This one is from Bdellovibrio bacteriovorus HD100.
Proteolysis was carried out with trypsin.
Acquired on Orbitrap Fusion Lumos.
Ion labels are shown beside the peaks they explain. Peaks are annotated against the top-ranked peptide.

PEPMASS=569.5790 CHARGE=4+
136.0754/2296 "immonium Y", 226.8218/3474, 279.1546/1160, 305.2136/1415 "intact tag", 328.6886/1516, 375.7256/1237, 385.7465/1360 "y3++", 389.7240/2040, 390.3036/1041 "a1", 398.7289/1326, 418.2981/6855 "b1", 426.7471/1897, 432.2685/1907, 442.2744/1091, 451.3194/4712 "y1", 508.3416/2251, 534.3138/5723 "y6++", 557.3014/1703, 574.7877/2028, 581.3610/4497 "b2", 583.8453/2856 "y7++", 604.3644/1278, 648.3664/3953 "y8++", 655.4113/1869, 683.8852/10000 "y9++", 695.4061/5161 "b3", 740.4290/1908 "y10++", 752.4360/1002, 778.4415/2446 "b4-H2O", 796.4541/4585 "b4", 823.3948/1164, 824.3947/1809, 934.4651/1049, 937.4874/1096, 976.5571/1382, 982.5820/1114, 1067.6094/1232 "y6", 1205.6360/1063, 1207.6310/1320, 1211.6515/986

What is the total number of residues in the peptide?
Residues: 14.

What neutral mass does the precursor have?
The neutral mass is 2274.287 Da, from (m/z − 1.00728) × 4.

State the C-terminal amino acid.
K, lysine.

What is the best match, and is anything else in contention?
[+304.2071]-IYNTLAEVPAEYRK[+304.2071] (99%)